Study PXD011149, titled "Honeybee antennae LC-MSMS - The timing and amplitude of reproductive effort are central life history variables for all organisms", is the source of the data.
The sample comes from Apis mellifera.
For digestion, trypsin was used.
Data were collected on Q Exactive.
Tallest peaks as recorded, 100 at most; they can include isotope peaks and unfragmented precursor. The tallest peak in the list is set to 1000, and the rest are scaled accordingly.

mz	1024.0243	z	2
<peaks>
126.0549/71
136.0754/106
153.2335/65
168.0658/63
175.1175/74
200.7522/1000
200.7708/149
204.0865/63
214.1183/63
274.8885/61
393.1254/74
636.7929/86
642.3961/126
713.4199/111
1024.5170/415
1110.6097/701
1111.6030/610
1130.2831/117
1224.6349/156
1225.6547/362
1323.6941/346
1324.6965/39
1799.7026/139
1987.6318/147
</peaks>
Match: ITYC[Carbamidomethyl]SVVNPGGWAPASVLR (prob. 90%)
Modified residues: carbamidomethylation on C4; Formula: C92H143N25O26S; Calculated mass: 2046.0357 Da; Intensity explained: 32%; Bonds covered: 6 of 18; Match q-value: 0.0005; From protein: Ceramide transfer protein (409312, A0A7M7TEW9); Order not fixed by the main ion series: I1-V6, P9-W12, P14-L18
What each peak is: y1 at 175.12; y6 at 642.40; y7 at 713.42; y11 at 1110.61; y12 at 1224.63; y13 at 1323.69; Y immonium at 136.08; y13 13C at 1324.70